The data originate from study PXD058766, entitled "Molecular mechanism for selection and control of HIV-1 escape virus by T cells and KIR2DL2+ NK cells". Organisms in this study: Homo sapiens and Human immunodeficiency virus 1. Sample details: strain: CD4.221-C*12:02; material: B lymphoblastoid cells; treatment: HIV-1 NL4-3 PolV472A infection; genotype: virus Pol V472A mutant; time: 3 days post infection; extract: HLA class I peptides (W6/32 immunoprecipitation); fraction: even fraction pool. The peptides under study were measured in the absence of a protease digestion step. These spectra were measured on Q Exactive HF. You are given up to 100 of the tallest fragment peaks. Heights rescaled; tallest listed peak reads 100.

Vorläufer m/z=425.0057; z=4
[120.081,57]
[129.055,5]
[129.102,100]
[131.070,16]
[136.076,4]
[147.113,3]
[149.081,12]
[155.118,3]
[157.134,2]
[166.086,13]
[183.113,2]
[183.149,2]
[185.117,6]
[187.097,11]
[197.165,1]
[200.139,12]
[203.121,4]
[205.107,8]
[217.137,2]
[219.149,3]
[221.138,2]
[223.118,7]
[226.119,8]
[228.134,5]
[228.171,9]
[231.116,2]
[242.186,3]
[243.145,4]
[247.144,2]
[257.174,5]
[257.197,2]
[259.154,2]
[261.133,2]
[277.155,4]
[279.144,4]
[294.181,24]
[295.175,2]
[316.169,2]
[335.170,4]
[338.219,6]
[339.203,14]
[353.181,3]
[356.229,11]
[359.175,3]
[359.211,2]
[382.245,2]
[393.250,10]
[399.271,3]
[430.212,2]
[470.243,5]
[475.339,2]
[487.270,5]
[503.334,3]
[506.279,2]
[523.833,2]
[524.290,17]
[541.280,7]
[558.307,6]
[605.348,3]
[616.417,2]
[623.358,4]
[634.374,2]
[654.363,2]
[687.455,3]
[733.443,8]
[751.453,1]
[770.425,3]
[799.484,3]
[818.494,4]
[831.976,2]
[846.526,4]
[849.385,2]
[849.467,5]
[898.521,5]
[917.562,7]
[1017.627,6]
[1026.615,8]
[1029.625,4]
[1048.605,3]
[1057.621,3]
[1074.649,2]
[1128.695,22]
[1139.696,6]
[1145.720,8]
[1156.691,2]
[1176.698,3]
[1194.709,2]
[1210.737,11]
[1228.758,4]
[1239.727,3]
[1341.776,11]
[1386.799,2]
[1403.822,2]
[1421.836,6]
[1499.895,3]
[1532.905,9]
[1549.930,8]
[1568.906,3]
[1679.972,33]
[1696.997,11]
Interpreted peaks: 120.081: F immonium; 166.086: y1; 226.119: b2-NH3; 243.145: b2; 277.155: y2-NH3; 294.181: y2; 316.169: int. LMA; 338.219: b3-H2O; 339.203: b3-NH3; 356.229: b3; 359.175: int. NLM; 359.211: int. MVK; 393.250: y3; 430.212: int. NLMA; 470.243: b4-NH3; 487.270: b4; 503.334: int. KKFV; 506.279: y4-H2O; 524.290: y4; 541.280: b5-NH3; 558.307: b5; 623.358: y5; 654.363: b6-NH3; 770.425: y6; 799.484: b7; 898.521: y7; 1026.615: y8; 1057.621: b9-NH3; 1074.649: b9; 1139.696: y9; 1156.691: b10-NH3; 1210.737: y10; 1341.776: y11; 1386.799: b12-NH3; 1403.822: b12; 1568.906: y13; 1696.997: prec
Ranking:
1) KNLMALKKFVMVKF: almost certain
Modifications: none | Molecular formula: C81H137N19O16S2 | Protein: Palmitoyl-protein thioesterase 1 (PPT1, P50897) | Protein positions: 217-230 | Observed mass: 1695.994 Da